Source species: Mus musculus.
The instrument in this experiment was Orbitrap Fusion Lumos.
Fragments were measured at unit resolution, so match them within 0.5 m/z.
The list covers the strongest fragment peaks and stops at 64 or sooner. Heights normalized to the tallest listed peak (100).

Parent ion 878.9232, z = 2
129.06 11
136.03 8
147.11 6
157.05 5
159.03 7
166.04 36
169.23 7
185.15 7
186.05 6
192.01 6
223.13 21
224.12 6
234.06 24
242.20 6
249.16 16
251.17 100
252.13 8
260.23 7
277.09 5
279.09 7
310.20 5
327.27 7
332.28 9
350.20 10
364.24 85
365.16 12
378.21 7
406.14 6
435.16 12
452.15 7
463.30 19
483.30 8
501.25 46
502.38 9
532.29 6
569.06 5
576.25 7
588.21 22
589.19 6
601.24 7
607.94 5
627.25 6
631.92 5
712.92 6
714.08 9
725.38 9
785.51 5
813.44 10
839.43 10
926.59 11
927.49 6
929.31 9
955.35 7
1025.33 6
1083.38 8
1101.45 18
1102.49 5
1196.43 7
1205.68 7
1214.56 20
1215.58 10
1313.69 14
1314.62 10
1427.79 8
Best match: IHLVLGDCT[+79.9663]HSPGSLK
Posterior probability: 95%
Modified residues: phosphorylation on T9
Calculated mass: 1755.8379 Da
Explained intensity: 49%
Bond coverage: 8 of 15
Taxon: Mus musculus
Measured neutral mass: 1755.832 Da
Residues the ladder does not order: I1-H2, L5-T9, P12-S14
What each peak is: [(129.06, "y1-H2O"), (147.11, "y1"), (223.13, "a2"), (242.20, "y2-H2O"), (251.17, "b2"), (260.23, "y2"), (364.24, "b3"), (365.16, "b3 isotope"), (463.30, "b4"), (483.30, "y5-H2O"), (501.25, "y5"), (502.38, "y5 isotope"), (588.21, "y6"), (589.19, "y6 isotope"), (725.38, "y7"), (813.44, "y15-H2O++"), (1083.38, "y11-H3PO4"), (1196.43, "y12-H3PO4")]